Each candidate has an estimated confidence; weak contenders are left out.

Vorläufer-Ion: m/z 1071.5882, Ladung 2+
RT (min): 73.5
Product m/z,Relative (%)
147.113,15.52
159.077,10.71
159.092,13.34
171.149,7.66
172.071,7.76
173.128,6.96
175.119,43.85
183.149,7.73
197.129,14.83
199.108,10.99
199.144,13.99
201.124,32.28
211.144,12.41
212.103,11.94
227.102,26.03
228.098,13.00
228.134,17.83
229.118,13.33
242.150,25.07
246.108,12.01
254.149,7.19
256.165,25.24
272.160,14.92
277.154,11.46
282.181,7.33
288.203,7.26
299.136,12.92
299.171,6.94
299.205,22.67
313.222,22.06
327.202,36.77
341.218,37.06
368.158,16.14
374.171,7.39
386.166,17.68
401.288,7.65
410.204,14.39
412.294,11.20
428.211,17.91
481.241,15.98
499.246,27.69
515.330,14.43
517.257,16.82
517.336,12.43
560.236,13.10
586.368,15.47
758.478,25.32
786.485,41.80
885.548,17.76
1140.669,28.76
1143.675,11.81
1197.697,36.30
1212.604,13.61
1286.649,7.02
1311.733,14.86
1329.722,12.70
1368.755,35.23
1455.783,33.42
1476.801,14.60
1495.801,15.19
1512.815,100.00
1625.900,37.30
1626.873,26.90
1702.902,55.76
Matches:
#1 SSAASLLGSGNGPSAVSLANLLR [90%]
Modifications: none; Chemical formula: C90H156N28O32; Calculated mass: 2141.1440 Da; Error: +8.3 ppm; Intensity explained: 55%; Bonds covered: 15 of 22; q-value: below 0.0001; From protein: Uncharacterized protein (PHATRDRAFT_bd1686, B7S450); Residues the ladder does not order: S1-A3, A4-L6, P13-A15, S17-L18
Fragment matches:
159.08: int SA
172.07: int GN
173.13: int SL-CO
175.12: y1
201.12: int SL
228.10: b3-H2O
228.13: int NL
246.11: b3
254.15: int ASL-H2O
272.16: int ASL
288.20: y2
299.14: b4-H2O
299.17: int LAN
341.22: int NLL
386.17: b5-H2O
401.29: y3
499.25: b6-H2O
515.33: y4
517.26: b6
586.37: y5
786.49: y7
885.55: y8
1140.67: y11
1197.70: y12
1311.73: y13
1368.76: y14
1455.78: y15
1495.80: y16-NH3
1512.82: y16
1625.90: y17

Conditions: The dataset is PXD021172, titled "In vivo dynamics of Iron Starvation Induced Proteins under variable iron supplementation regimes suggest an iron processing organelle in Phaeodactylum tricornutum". Organism of origin: Phaeodactylum tricornutum. Sample conditions: material: cells. Protease for the digest: trypsin. Spectra were acquired on Q Exactive Plus.